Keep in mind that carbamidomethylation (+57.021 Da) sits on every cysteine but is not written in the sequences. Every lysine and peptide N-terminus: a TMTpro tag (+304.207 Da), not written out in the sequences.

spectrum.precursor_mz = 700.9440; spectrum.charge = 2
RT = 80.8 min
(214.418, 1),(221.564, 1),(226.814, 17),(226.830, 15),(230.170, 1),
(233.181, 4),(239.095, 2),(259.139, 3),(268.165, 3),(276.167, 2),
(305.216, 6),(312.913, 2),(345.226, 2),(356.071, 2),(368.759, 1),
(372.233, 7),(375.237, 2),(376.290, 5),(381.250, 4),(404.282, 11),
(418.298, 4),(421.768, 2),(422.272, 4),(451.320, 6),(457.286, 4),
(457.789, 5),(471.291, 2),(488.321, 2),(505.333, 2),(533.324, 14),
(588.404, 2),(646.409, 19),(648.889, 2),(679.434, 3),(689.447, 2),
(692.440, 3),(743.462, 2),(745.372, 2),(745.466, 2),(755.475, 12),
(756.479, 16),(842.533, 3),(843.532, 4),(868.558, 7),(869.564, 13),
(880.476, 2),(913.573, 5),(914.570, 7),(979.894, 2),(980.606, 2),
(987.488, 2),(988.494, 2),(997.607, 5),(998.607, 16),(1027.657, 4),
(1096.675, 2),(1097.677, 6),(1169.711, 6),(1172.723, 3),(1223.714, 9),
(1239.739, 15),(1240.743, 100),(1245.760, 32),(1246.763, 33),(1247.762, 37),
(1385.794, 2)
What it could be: {"VEIPVALVTR": "50%", "VELPVALVTR": "50%"}
Identified fragments (top candidate): b3 = 646.41, b2 = 533.32, y7 = 755.48, b1 = 404.28, y8 = 868.56, whole tag = 305.22, y9 = 997.61, a1 = 376.29, b6 = 913.57, precursor-NH3(2+) = 692.44, y2-NH3 = 259.14, b5 = 842.53, a2 = 505.33, b4 = 743.46, y4-NH3 = 471.29, y4 = 488.32, y3 = 375.24, y2 = 276.17

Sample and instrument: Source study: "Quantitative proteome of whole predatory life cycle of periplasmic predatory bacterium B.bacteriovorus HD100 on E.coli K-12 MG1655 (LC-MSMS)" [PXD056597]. Species sampled: Bdellovibrio bacteriovorus HD100. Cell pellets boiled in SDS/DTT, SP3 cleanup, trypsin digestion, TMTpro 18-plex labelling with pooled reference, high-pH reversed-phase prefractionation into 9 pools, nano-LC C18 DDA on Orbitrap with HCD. Conditions of this sample: strain: HD100 and K-12 MG1655; material: cell pellet; genotype: wild type; medium: Ca/HEPES buffer. Protein digestion was performed with trypsin. Acquired on Orbitrap Fusion Lumos.